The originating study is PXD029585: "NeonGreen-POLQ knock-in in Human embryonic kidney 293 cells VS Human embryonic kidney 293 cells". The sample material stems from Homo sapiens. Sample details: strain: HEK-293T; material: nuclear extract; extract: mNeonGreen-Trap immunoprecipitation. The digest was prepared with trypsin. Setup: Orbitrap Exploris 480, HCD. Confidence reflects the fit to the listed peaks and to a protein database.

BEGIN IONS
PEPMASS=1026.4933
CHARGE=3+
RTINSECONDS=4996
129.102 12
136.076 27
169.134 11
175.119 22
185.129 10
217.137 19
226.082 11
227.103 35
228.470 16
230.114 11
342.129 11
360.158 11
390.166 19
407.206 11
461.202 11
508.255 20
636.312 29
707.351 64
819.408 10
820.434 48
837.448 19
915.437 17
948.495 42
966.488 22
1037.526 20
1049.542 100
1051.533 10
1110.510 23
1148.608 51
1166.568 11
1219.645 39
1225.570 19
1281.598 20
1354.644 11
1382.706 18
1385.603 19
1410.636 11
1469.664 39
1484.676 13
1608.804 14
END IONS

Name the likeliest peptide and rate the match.
IMDPYKASYGVEDPEYAVTQLAQTTMR
Confidence: 0.99

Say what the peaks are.
136.076,Y immonium
175.119,y1
217.137,a2
227.103,PE internal
230.114,TQ internal
342.129,EDP internal
360.158,b3
390.166,PEY internal
407.206,y3
461.202,PEYA internal
508.255,y4
636.312,y5
707.351,y6
819.408,b7
820.434,y7
948.495,y8
1049.542,y9
1148.608,y10
1219.645,y11
1354.644,b12
1382.706,y12
1469.664,b13
1608.804,y14
Probably mixed in: ALVLDCHYPEDEVGQEDEAESDIFSIR, charge 3, m/z 1027.13; its peaks: b2 185.129, y7 837.448, b8 915.437, y8 966.488, y9 1037.526, y10 1166.568, y11 1281.598, b12 1385.603, y12 1410.636, b13 1484.676